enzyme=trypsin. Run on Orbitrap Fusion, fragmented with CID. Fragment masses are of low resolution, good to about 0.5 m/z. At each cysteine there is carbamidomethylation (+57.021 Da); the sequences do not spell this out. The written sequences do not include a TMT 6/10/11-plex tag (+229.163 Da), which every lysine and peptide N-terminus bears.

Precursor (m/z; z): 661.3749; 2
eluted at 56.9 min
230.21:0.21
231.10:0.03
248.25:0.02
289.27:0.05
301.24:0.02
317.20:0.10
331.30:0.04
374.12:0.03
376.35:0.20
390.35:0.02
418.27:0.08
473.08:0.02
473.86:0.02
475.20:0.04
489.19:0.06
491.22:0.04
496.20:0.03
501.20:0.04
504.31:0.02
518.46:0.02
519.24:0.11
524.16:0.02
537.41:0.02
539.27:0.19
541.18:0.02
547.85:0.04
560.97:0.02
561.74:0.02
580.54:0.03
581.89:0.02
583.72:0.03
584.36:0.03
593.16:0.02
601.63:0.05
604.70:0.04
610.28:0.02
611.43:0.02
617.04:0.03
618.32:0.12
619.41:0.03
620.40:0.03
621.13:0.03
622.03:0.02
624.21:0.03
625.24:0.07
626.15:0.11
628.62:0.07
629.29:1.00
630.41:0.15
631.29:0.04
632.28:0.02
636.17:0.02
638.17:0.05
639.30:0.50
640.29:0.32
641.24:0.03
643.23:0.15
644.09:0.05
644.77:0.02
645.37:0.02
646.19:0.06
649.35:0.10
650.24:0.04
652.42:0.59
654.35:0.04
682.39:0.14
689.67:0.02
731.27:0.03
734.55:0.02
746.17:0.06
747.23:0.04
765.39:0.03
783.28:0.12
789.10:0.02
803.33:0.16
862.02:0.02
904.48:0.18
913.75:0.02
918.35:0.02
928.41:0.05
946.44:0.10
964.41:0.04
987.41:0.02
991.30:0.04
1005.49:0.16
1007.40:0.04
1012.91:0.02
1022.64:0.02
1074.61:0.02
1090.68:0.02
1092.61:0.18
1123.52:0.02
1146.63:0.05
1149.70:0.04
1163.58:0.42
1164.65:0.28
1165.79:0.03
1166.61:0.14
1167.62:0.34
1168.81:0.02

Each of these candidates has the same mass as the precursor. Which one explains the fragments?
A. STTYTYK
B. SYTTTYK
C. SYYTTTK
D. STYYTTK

Answer: A
Count of matched b and y ions: 12 for A, 8 for B, 5 for C and 6 for D.

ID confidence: 99%
Matched peaks: 376.35 -> y1, 539.27 -> y2, 803.33 -> y4, 904.48 -> y5, 1005.49 -> y6, 317.20 -> b1, 418.27 -> b2, 519.24 -> b3, 682.39 -> b4, 783.28 -> b5, 946.44 -> b6, 987.41 -> y6-H2O, 501.20 -> b3-H2O, 765.39 -> b5-H2O, 928.41 -> b6-H2O, 491.22 -> a3, 654.35 -> a4, 652.42 -> precursor-H2O++